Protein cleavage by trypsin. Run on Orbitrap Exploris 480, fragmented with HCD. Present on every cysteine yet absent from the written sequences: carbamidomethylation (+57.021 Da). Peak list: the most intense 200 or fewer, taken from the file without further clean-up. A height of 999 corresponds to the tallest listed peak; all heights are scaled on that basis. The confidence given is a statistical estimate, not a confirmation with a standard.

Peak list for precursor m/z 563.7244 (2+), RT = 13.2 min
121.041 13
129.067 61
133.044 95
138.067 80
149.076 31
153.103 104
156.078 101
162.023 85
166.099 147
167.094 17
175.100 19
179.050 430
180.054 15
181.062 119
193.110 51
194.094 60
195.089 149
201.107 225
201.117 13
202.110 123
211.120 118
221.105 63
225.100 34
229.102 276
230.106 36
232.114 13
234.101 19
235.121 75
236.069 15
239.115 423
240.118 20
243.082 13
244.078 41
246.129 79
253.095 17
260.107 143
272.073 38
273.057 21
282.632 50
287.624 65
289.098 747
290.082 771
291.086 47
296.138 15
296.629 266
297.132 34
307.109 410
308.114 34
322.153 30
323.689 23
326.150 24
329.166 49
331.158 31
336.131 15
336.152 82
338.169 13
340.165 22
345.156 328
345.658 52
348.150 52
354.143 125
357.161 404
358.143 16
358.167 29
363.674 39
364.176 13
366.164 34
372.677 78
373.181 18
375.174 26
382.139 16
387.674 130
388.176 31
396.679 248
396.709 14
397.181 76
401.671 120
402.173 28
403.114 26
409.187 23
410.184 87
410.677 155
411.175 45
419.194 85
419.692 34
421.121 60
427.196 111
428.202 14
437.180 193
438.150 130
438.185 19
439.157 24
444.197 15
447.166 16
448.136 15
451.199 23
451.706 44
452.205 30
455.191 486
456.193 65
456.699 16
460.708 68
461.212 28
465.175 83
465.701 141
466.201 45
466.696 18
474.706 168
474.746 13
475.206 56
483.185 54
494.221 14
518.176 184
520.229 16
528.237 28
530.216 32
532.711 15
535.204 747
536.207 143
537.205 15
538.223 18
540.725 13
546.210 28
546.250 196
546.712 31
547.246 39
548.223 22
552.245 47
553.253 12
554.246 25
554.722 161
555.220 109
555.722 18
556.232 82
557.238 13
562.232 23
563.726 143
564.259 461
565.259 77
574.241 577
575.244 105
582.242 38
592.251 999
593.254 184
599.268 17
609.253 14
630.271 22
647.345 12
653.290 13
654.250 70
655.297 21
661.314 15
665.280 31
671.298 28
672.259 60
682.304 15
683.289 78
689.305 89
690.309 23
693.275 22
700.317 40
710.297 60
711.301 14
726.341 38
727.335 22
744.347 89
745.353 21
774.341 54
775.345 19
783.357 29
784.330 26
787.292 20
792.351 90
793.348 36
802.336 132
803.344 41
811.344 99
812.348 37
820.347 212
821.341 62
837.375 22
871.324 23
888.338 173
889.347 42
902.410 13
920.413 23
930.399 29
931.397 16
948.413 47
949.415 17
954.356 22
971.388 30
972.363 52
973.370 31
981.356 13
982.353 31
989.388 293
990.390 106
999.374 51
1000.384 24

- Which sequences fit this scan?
  #1 HTTDHPMQC (confidence 99%)

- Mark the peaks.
  179.050 y1, 307.109 y2, 438.150 y3, 535.204 y4, 672.259 y5, 787.292 y6, 888.338 y7, 989.388 y8, 239.115 b2, 340.165 b3, 455.191 b4, 592.251 b5, 296.629 b5++, 689.305 b6, 345.156 b6++, 820.347 b7, 410.677 b7++, 948.413 b8, 474.706 b8++, 289.098 y2-H2O, 290.082 y2-NH3, 421.121 y3-NH3, 518.176 y4-NH3, 972.363 y8-NH3, 221.105 b2-H2O, 322.153 b3-H2O, 437.180 b4-H2O, 574.241 b5-H2O, 287.624 b5-H2O++, 671.298 b6-H2O, 336.152 b6-H2O++, 802.336 b7-H2O, 401.671 b7-H2O++, 930.399 b8-H2O, 465.701 b8-H2O++, 211.120 a2, 427.196 a4, 564.259 a5, 661.314 a6, 792.351 a7, 920.413 a8, 554.722 precursor-H2O++, 563.726 precursor++, 201.107 int PM-CO, 225.100 int DH-CO, 229.102 int PM, 232.114 int MQ-CO, 235.121 int HP, 253.095 int DH, 260.107 int MQ, 336.131 int TDH-H2O, 354.143 int TDH, 357.161 int PMQ, 366.164 int HPM, 451.199 int TDHP, 494.221 int HPMQ, 133.044 imm(C(cam)), 180.054 y1 isotope, 230.106 int PM isotope, 240.118 b2 isotope, 291.086 y2-NH3 isotope, 297.132 b5++ isotope, 308.114 y2 isotope, 345.658 b6++ isotope, 358.167 int PMQ isotope, 402.173 b7-H2O++ isotope, 411.175 b7++ isotope, 428.202 a4 isotope, 438.185 b4-H2O isotope, 439.157 y3 isotope, 456.193 b4 isotope, 466.201 b8-H2O++ isotope, 475.206 b8++ isotope, 536.207 y4 isotope, 537.205 y4 2nd isotope, 555.220 precursor-H2O++ isotope, 555.722 precursor-H2O++ 2nd isotope, 565.259 a5 isotope, 575.244 b5-H2O isotope, 593.254 b5 isotope, 690.309 b6 isotope, 793.348 a7 isotope, 803.344 b7-H2O isotope, 889.347 y7 isotope, 931.397 b8-H2O isotope, 949.415 b8 isotope, 973.370 y8-NH3 isotope, 990.390 y8 isotope

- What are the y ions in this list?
  y1, y2, y3, y4, y5, y6, y7 and y8.

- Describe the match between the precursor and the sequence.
  m/z calculated: 563.7239. Resulting error: +1.0 ppm.

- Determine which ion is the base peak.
  Ion b5 is the peak at m/z 592.251: the first 5 residues (HTTDH), charge 1+.

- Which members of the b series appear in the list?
  b2, b3, b4, b5, b6, b7 and b8.